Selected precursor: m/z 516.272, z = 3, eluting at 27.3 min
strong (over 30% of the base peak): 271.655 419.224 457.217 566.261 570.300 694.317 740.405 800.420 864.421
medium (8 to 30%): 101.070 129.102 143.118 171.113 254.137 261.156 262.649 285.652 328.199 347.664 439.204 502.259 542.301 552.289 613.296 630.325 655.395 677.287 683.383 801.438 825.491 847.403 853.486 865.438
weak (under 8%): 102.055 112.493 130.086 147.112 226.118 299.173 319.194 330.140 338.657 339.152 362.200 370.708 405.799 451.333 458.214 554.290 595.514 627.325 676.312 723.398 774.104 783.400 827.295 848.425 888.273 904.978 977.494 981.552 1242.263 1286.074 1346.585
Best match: EGRNIIGLQM(+15.99)GTNK
Match confidence: firm, 99%
From protein: Calponin-1 (CNN1, P51911)
Order taken from the database: E1-N4
Explained peaks:
- immonium Q, 101.070
- a1, 102.055
- y1-H2O, 129.102
- y1-NH3, 130.086
- internal IG-CO, 143.118
- y1, 147.112
- internal IG, 171.113
- y2, 261.156
- b5^2, 285.652
- internal GLQ, 299.173
- y6-H2O^2, 338.657
- y6-NH3^2, 339.152
- y6^2, 347.664
- y3, 362.200
- b7^2, 370.708
- y4, 419.224
- b4-H2O, 439.204
- b4, 457.217
- y5-CH4SO, 502.259
- a5, 542.301
- b5-H2O, 552.289
- y5, 566.261
- b5, 570.300
- y6-H2O, 676.312
- y6-NH3, 677.287
- b6, 683.383
- y6, 694.317
- b7, 740.405
- y8-CH4SO, 800.420
- a8, 825.491
- y8-NH3, 847.403
- b8, 853.486
- y8, 864.421
- y9, 977.494
- b9, 981.552

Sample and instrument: The sample was sourced from Homo sapiens. Protease: trypsin. Precursor fragmentation: HCD.